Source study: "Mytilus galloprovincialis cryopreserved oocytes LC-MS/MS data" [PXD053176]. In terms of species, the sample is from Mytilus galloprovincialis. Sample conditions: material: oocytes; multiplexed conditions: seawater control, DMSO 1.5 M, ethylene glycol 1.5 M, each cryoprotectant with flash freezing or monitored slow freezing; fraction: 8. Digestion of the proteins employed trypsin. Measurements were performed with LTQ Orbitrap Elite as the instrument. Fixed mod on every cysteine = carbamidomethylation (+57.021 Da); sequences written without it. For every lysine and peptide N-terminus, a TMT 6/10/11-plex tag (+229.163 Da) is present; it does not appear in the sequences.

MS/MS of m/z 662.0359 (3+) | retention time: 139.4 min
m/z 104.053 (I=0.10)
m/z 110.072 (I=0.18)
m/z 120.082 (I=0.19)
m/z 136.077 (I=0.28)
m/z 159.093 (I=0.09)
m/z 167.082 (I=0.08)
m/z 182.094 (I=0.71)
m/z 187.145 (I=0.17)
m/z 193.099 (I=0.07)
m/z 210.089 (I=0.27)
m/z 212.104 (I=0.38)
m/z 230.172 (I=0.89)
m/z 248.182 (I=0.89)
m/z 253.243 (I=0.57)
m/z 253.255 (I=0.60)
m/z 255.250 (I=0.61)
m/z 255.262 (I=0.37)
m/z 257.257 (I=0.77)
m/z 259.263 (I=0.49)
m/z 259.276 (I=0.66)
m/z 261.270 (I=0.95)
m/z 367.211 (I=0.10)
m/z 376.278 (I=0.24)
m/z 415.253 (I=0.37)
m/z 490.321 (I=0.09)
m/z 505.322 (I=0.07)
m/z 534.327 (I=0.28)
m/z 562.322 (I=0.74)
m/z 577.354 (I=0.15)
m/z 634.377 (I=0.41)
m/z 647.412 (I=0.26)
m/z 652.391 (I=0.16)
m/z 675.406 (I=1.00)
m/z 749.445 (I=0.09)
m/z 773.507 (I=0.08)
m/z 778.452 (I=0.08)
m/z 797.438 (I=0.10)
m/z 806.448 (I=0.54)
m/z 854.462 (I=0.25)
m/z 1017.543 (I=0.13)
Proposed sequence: GQFLMPNIGYGSNK, firm, 99%
Molecular formula: C84[13C]8H144N20[15N]2O24S
Monoisotopic mass: 1983.0654 Da
Mass error: +10.3 ppm
Matched intensity: 42%
Bond coverage: 11 of 13
Protein match: 60S ribosomal protein L32 (MGAL_10B075356, A0A8B6HBC0)
Position in protein: 50-63
Neutral mass: 1983.086 Da
Order taken from the database: G1-Q2, P6-N7
Peak labels:
ion	m/z
immonium M	104.053
immonium F	120.082
immonium Y	136.077
intact tag	230.172
y1	376.278
b2	415.253
y2	490.321
a3	534.327
b3	562.322
y3	577.354
y4	634.377
a4	647.412
b4	675.406
a5	778.452
y5	797.438
b5	806.448
y6	854.462
b7	1017.543